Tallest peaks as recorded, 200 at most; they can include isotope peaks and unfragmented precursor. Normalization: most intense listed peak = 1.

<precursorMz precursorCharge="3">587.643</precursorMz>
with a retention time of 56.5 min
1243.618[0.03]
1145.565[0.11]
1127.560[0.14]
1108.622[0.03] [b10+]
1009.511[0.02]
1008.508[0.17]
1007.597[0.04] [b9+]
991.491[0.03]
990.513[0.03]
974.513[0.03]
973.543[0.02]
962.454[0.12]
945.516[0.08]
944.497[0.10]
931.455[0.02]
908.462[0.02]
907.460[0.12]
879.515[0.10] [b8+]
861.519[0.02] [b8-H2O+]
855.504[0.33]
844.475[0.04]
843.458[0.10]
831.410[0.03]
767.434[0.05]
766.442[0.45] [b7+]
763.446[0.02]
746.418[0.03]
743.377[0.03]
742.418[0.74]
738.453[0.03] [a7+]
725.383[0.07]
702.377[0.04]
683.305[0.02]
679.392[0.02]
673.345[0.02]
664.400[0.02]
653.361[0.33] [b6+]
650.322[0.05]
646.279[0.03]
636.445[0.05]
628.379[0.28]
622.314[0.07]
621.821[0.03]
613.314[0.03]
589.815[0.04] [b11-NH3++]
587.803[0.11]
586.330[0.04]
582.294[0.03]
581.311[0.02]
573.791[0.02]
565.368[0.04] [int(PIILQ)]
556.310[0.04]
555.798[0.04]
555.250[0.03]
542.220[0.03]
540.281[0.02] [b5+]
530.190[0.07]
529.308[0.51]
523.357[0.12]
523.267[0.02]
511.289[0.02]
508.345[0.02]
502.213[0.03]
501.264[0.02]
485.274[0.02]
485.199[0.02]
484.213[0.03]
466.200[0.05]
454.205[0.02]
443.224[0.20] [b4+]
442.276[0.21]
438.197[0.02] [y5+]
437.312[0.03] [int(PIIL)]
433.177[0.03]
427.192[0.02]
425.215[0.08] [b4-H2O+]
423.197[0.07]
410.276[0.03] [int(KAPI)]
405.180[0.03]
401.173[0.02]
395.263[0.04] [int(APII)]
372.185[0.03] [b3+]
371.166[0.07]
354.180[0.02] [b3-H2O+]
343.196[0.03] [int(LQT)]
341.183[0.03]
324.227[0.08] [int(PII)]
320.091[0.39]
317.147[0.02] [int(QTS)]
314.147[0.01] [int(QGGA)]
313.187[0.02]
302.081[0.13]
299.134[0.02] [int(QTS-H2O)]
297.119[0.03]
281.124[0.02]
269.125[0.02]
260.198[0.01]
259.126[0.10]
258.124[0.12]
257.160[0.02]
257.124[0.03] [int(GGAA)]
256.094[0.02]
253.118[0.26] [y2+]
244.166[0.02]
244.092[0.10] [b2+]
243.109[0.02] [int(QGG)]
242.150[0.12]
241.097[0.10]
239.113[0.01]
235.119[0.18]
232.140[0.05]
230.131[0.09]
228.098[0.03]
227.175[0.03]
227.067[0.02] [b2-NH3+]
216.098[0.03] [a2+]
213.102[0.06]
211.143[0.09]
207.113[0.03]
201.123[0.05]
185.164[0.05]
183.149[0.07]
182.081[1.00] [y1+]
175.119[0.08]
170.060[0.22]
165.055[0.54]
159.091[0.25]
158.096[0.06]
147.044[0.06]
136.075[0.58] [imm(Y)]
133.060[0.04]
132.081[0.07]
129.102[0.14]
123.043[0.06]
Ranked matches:
1. DQKAPIILQTSQGGAAY 0.99
Modified residues: none; Formula: C77H125N21O26; Calculated mass: 1759.9105 Da; Share of listed intensity explained: 31%; Taxon: Sordaria macrospora; Measured neutral mass: 1759.907 Da; Order taken from the database: D1-Q2, S11-Q12, G13-A15

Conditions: The sample was prepared from Sordaria macrospora. Sample details: strain: R19027 (wild type); genotype: wild type; genome: PRJNA391581; material: mycelium; time: 7 days; medium: BMM liquid medium; method: trypsin digestion, pH 8. Enzymatic digestion was performed using trypsin.